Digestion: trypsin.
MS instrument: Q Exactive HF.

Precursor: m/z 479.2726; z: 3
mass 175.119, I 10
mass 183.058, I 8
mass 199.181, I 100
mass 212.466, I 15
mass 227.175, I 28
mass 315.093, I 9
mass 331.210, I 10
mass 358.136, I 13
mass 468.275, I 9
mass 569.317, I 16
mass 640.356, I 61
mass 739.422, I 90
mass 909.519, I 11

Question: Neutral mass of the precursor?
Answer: Neutral mass: 1434.796 Da; formula: (m/z − 1.00728) × 3.

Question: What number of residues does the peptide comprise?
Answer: It contains 14 residues.

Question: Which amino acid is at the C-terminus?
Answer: It is arginine (R).

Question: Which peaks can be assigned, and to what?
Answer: y1+ +R = 175.119, y3+ +GV = 331.210, y4+ +H = 468.275, y5+ +T = 569.317, y6+ +A = 640.356, y7+ +V = 739.422, y9+ +GI = 909.519, b2+ +LL = 227.175, a2+ = 199.181, internal-ADNG = 358.136

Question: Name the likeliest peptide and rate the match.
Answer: LLADNGIVATHGVR, probability 99%

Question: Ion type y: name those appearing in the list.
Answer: y1, y3, y4, y5, y6, y7 and y9.

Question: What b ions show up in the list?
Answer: b2.

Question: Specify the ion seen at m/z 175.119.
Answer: It is y1+ at m/z 175.119: the last residue (R), charge 1+.